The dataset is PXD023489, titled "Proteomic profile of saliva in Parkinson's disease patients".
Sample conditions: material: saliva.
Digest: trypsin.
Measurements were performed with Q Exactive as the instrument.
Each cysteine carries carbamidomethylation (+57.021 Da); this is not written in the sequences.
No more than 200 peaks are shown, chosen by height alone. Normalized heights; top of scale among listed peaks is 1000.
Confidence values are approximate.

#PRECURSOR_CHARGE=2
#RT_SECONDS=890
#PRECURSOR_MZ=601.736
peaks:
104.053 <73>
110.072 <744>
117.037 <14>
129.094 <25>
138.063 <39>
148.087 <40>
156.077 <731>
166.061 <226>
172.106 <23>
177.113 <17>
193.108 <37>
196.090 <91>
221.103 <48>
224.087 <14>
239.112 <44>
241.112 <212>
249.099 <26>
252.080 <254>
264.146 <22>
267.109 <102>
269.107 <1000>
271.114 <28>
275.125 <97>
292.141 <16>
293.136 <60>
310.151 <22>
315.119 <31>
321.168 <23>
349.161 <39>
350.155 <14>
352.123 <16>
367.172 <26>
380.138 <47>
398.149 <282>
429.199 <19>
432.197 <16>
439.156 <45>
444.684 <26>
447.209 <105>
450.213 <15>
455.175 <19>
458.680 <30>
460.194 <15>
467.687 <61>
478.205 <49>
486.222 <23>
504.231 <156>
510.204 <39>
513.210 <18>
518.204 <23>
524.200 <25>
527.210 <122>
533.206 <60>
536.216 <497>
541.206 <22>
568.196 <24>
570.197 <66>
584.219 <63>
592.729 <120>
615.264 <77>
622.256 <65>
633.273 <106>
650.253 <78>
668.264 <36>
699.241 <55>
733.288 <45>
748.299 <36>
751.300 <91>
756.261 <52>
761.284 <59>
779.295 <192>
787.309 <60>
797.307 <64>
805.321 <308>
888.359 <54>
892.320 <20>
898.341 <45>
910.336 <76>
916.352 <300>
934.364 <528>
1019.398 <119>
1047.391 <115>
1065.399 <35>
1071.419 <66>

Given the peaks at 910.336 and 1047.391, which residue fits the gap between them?
The step is 137.055; histidine (H) has residue mass 137.059 and matches it.

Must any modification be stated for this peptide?
Nope.

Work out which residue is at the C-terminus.
That is histidine (H).

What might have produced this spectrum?
- MHEGDEGPGHH: confident, 99%

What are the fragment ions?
{"104.05": "M immonium", "110.07": "H immonium", "156.08": "y1", "239.11": "internal HE-CO", "241.11": "a2", "249.10": "internal HE-H2O", "267.11": "internal HE", "269.11": "b2", "275.13": "y2-H2O", "292.14": "internal PGH", "293.14": "y2", "349.16": "internal GPGH", "350.16": "y3", "380.14": "b3-H2O", "398.15": "b3", "429.20": "y4-H2O", "439.16": "internal HEGD", "447.21": "y4", "455.18": "b4", "458.68": "y9-H2O++", "467.69": "y9++", "504.23": "y5", "524.20": "b10++", "527.21": "y10-H2O++", "536.22": "y10++", "570.20": "b5", "592.73": "parent-H2O++", "615.26": "y6-H2O", "633.27": "y6", "699.24": "b6", "748.30": "y7", "756.26": "b7", "787.31": "y8-H2O", "805.32": "y8", "892.32": "b9-H2O", "910.34": "b9", "916.35": "y9-H2O", "934.36": "y9", "1019.40": "a10", "1047.39": "b10", "1071.42": "y10"}

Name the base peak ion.
The signal at m/z 269.107 is annotated b2: the first 2 residues (MH), charge 1+.

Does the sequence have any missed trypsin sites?
None.

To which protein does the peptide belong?
Protein S100-A9 (S100A9, P06702), residues 94 to 104.